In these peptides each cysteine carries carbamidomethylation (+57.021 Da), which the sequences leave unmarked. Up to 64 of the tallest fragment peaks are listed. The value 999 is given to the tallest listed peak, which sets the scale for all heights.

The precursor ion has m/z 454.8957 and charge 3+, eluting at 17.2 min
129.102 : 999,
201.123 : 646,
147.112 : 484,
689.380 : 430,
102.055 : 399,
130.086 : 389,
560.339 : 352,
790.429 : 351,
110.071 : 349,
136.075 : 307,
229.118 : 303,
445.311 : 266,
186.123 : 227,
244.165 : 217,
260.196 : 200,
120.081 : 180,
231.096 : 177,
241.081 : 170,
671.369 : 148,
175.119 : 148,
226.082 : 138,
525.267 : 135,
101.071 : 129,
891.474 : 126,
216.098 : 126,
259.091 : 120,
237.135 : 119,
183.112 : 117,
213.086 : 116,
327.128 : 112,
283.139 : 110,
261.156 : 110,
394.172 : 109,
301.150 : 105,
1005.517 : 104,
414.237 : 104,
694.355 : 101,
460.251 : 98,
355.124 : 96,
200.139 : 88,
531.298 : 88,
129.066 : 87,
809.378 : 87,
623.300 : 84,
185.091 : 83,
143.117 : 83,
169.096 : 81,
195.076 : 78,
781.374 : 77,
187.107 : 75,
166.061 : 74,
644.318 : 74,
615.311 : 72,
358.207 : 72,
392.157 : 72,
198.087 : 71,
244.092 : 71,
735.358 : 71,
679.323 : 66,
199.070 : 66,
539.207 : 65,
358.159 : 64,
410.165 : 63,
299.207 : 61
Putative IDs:
1. VEENTTEDGKIK (firm)
Modified residues: none; Error: -1.6 ppm; Bond coverage: 9 of 11; Protein match: ATP-dependent 6-phosphofructokinase (MEDL_38709, A0A8S3T2K9); Position in protein: 733-744; Species: Mytilus edulis
Peak assignments: 147.112 -> y1 +K | 260.196 -> y2 +I | 445.311 -> y4 +GK | 560.339 -> y5 +D | 689.380 -> y6 +E | 790.429 -> y7 +T | 891.474 -> y8 +T | 1005.517 -> y9 +N | 229.118 -> b2 +VE | 358.159 -> b3 +E | 129.102 -> y1-H2O | 130.086 -> y1-NH3 | 671.369 -> y6-H2O | 623.300 -> y11-H2O++ | 201.123 -> a2 | 299.207 -> internal GKI | 301.150 -> internal DGK | 414.237 -> internal DGKI | 102.055 -> imm. E

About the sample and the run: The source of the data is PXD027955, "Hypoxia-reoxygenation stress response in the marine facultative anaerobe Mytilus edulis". The sample under study is from Mytilus edulis. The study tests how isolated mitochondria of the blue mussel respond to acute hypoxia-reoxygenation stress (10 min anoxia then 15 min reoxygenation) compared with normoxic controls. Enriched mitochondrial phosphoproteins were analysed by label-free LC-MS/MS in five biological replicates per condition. Experimental condition: material: digestive gland mitochondria; extract: phosphoprotein enrichment; treatment: hypoxia-reoxygenation (10 min anoxia, 15 min reoxygenation). The enzyme used for digestion was trypsin. MS/MS acquired on Q Exactive.